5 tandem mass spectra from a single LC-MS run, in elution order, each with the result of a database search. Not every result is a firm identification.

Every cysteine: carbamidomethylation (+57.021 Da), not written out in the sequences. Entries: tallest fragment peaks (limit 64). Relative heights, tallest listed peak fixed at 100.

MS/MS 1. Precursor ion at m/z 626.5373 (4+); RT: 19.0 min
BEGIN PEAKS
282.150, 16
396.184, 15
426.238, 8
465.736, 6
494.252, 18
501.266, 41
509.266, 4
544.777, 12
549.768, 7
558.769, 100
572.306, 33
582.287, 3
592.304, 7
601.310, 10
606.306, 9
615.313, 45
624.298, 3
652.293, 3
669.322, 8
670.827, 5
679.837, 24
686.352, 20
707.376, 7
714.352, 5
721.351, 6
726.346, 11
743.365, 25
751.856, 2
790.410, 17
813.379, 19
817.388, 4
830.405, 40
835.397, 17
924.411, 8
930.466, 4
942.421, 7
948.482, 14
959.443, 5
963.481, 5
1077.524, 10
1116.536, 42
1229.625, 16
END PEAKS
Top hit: not identified
Neutral mass: 2502.120 Da

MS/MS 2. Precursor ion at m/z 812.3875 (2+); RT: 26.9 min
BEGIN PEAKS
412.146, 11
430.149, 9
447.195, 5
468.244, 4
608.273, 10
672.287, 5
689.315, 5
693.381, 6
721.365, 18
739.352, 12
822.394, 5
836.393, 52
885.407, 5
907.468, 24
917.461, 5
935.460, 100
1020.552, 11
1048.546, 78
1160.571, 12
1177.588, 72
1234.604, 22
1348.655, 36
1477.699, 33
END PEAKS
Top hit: unidentified
Neutral mass: 1622.760 Da

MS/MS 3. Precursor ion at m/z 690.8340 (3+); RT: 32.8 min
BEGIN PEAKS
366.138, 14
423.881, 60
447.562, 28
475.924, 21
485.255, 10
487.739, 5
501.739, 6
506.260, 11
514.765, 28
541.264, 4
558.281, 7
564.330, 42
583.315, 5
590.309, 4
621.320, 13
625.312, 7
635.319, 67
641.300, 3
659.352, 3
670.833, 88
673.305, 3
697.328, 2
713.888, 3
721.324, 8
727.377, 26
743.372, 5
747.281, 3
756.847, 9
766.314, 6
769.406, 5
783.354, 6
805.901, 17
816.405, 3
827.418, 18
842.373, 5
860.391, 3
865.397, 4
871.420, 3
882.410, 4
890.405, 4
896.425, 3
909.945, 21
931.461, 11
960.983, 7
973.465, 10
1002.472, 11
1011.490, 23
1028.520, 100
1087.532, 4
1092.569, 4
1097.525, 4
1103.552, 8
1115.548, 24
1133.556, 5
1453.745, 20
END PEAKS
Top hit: unidentified
Neutral mass: 2069.480 Da

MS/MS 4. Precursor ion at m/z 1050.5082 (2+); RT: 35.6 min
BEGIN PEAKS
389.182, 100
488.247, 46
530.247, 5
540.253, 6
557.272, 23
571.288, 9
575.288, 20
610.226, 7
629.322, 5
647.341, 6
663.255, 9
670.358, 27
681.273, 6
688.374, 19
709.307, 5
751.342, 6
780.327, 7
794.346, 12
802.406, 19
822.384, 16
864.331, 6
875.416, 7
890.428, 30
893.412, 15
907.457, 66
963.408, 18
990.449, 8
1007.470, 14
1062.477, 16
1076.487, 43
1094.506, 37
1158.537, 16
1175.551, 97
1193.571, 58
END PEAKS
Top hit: no peptide assigned
Neutral mass: 2099.002 Da

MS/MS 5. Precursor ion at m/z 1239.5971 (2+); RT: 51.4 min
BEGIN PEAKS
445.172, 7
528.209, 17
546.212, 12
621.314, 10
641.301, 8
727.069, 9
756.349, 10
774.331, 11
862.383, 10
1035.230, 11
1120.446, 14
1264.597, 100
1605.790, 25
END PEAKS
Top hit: [Gln->pyro-Glu]-QDAFTLDVLEVPQGSGSGFVWDK (prob. 60%)
Neutral mass: 2477.180 Da
Fragment ions:
BEGIN PEAKS
445.172, 7 = b4
528.209, 17 = b5-H2O
546.212, 12 = n/a
621.314, 10 = n/a
641.301, 8 = n/a
727.069, 9 = n/a
756.349, 10 = n/a
774.331, 11 = b7
862.383, 10 = n/a
1035.230, 11 = n/a
1120.446, 14 = n/a
1264.597, 100 = y12
1605.790, 25 = y15
END PEAKS

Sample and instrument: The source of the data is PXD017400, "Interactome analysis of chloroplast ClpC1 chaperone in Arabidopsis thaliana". The sample is from Arabidopsis thaliana. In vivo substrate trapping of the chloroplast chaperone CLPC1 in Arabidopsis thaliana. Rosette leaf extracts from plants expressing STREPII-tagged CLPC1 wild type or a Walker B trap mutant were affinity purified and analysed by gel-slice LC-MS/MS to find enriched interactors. Strep-Tactin XT affinity purification, SDS-PAGE, 6 gel slices per lane, in-gel trypsin digestion, nanoLC C18 100 min gradient, Q Exactive data-dependent MS/MS. Conditions of this sample: material: rosette leaf, StrepTactin affinity eluate. Cleavage enzyme: trypsin. The instrument used was Q Exactive.